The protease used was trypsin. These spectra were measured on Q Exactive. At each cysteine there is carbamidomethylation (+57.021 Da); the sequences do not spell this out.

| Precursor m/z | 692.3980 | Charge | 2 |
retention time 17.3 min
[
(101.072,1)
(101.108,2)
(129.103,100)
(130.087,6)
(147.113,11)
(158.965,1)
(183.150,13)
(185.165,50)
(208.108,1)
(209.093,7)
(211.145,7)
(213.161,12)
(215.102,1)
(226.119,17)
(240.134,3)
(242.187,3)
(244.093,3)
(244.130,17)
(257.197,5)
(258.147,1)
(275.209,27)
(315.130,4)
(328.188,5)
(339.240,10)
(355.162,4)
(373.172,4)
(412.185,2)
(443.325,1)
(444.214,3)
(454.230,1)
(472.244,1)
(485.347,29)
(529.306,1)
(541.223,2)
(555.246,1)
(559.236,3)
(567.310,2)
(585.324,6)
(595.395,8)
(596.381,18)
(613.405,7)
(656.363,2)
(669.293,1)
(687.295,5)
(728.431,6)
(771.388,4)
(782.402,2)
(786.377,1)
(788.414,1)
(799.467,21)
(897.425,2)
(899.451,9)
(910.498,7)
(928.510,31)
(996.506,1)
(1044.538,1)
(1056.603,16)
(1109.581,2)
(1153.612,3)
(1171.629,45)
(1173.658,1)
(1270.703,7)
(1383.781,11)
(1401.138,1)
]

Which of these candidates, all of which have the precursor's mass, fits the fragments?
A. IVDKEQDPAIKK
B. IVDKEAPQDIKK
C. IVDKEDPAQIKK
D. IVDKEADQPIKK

Choice D, IVDKEADQPIKK.

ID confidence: confident
Ions assigned: 101.07 imm(Q); 101.11 imm(K); 129.10 y1-H2O; 130.09 y1-NH3; 147.11 y1; 183.15 int. PI-CO; 185.17 a2; 211.15 int. PI; 213.16 b2; 215.10 int. VD; 226.12 int. QP; 240.13 int. KE-H2O; 242.19 int. IK; 244.09 int. DQ; 244.13 int. DK; 257.20 y2-H2O; 258.15 int. KE; 275.21 y2; 315.13 int. ADQ; 328.19 b3; 339.24 int. PIK; 355.16 int. DKE-H2O; 373.17 int. DKE; 412.19 int. ADQP; 454.23 int. DQPI; 472.24 int. VDKE; 485.35 y4; 567.31 b5-H2O; 585.32 b5; 596.38 y5-NH3; 613.41 y5; 656.36 b6; 728.43 y6; 771.39 b7; 799.47 y7; 899.45 b8; 910.50 y8-H2O; 928.51 y8; 996.51 b9; 1056.60 y9; 1109.58 b10; 1153.61 y10-H2O; 1171.63 y10; 1270.70 y11; 1383.78 p